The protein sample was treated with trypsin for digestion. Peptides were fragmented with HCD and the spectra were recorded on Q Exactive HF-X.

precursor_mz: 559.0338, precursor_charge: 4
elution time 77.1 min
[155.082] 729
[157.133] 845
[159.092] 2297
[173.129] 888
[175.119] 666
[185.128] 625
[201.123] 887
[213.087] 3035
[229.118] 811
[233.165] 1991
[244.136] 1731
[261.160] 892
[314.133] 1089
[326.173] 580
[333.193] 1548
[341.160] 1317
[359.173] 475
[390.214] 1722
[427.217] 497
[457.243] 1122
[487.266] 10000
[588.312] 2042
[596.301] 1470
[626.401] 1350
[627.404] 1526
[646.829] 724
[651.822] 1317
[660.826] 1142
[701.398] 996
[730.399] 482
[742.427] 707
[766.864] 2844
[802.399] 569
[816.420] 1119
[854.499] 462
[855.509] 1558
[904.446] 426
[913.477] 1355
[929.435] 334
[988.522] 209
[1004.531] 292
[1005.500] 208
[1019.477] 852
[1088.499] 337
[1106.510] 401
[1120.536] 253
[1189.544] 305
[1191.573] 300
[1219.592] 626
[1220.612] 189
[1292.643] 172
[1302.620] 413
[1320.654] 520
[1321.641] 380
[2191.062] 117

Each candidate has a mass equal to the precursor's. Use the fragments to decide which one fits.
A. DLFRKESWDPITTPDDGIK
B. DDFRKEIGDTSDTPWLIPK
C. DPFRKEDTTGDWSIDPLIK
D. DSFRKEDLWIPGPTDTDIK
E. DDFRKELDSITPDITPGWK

E fits best. Compare the matched b and y ions: 1 for A, 2 for B, 1 for C, 0 for D and 16 for E.

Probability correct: 99%
Peak identities: {"155.082": "int(PG)", "159.092": "imm(W)", "173.129": "int(SI-CO)", "201.123": "int(SI)", "213.087": "int(PD)", "229.118": "int(LD)", "244.136": "y_4²⁺", "314.133": "int(TPD)", "326.173": "int(PDI)", "333.193": "y_2", "341.160": "int(PGW)", "390.214": "y_3", "427.217": "int(ITPD)", "457.243": "y_8²⁺", "487.266": "y_4", "588.312": "y_5", "651.822": "b_11-H2O²⁺", "660.826": "b_11²⁺", "701.398": "y_6", "766.864": "b_13²⁺", "816.420": "y_7", "904.446": "b_7", "913.477": "y_8", "1019.477": "b_8", "1088.499": "b_9-H2O", "1106.510": "b_9", "1219.592": "b_10", "1292.643": "a_11", "1302.620": "b_11-H2O", "1320.654": "b_11"}